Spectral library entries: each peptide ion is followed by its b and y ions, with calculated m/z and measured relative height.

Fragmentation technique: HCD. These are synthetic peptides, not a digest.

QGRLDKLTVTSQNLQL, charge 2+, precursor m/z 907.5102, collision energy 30
```
132.102: 136 <y1>
260.160: 455 <y2>
342.188: 91 <b3>
570.299: 682 <b5>
664.370: 227 <b12(2+)>
698.394: 318 <b6>
702.378: 182 <y6>
721.392: 864 <b13(2+)>
777.934: 1000 <b14(2+)>
811.478: 409 <b7>
841.963: 773 <b15(2+)>
912.526: 409 <b8>
1011.595: 773 <b9>
1112.642: 318 <b10>
1199.674: 182 <b11>
1244.721: 136 <y11>
1327.733: 227 <b12>
1441.776: 227 <b13>
1554.860: 136 <b14>
```

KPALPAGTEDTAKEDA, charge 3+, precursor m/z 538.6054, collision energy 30
```
205.082: 393 <y2>
226.155: 268 <b2>
254.168: 196 <b5(2+)>
289.687: 71 <b6(2+)>
297.192: 107 <b3>
317.656: 107 <y6(2+)>
318.197: 89 <b7(2+)>
368.721: 107 <b8(2+)>
410.276: 1000 <b4>
462.219: 464 <y4>
490.756: 89 <b10(2+)>
533.257: 696 <y5>
541.280: 71 <b11(2+)>
578.366: 446 <b6>
602.770: 89 <y12(2+)>
634.304: 571 <y6>
635.388: 893 <b7>
736.435: 518 <b8>
749.331: 1000 <y7>
762.881: 286 <b15(2+)>
865.478: 143 <b9>
878.374: 339 <y8>
```

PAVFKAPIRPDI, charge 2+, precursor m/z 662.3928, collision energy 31
```
169.097: 650 <b2>
268.166: 730 <b3>
344.182: 50 <y3>
415.234: 260 <b4>
455.279: 60 <y8(2+)>
500.283: 50 <y4>
528.814: 110 <y9(2+)>
543.329: 190 <b5>
578.348: 150 <y10(2+)>
596.846: 170 <b11(2+)>
613.866: 200 <y11(2+)>
614.366: 350 <b6>
710.420: 990 <y6>
711.419: 280 <b7>
781.457: 1000 <y7>
909.552: 560 <y8>
1056.620: 560 <y9>
1155.688: 140 <y10>
```

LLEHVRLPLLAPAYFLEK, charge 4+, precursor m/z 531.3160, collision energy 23
```
147.113: 10 <y1>
268.658: 30 <y4(2+)>
276.155: 10 <y2>
350.189: 50 <y5(2+)>
389.239: 50 <y3>
395.589: 10 <b10(3+)>
419.268: 40 <b11(3+)>
434.234: 810 <y7(2+)>
451.619: 20 <b12(3+)>
469.753: 50 <y8(2+)>
479.795: 20 <b8(2+)>
536.337: 310 <b9(2+)>
592.879: 680 <b10(2+)>
628.398: 1000 <b11(2+)>
632.696: 10 <y16(3+)>
699.371: 150 <y5>
712.443: 230 <b13(2+)>
770.408: 90 <y6>
793.974: 60 <b14(2+)>
867.461: 270 <y7>
938.498: 10 <y8>
```